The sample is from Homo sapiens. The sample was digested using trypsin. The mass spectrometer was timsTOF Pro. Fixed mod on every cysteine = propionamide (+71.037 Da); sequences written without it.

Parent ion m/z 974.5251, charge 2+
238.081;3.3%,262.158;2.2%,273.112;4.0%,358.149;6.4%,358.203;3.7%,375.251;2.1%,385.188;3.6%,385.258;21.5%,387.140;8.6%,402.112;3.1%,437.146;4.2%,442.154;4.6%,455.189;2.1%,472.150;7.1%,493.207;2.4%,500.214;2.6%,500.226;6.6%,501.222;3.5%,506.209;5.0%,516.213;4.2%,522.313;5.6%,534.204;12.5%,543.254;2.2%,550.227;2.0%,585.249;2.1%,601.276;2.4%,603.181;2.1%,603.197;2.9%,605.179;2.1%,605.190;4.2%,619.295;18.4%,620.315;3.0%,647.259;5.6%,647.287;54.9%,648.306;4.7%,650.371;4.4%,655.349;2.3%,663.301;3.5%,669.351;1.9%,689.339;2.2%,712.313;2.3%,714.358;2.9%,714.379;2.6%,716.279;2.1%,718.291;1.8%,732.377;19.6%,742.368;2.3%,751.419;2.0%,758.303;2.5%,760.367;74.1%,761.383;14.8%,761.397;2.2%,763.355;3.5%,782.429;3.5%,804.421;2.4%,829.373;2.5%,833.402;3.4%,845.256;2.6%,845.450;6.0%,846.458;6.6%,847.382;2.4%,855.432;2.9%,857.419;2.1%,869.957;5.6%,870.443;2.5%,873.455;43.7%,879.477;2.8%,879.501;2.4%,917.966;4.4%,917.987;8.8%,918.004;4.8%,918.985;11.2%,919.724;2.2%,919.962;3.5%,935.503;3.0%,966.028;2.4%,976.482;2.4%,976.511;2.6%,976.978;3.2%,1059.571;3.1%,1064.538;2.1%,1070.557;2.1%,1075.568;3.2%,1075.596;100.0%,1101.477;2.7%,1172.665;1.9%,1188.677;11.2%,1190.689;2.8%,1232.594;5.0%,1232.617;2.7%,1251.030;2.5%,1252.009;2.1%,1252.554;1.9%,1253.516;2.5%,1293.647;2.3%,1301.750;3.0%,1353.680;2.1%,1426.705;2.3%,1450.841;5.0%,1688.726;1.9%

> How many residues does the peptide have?
16 amino acid residues.

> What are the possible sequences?
* IPCDFLIPVQTQHPIR	99%

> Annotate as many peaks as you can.
ion	m/z
b3	385.188
y3	385.258
internal-CDF	437.146
b4	500.214
y4	522.313
b5	647.287
y5	650.371
a6	732.377
b6-H2O	742.368
y6	751.419
b6	760.367
y13 2+	782.429
b7-H2O	855.432
b7	873.455
y7	879.477
y15 2+	917.987
prec-NH3 2+	966.028
y9	1075.596
y10	1188.677
y11	1301.750

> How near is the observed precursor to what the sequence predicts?
The calculated value is m/z 974.5273, and the resulting error is -2.3 ppm.

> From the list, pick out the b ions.
b3, b4, b5, b6 and b7.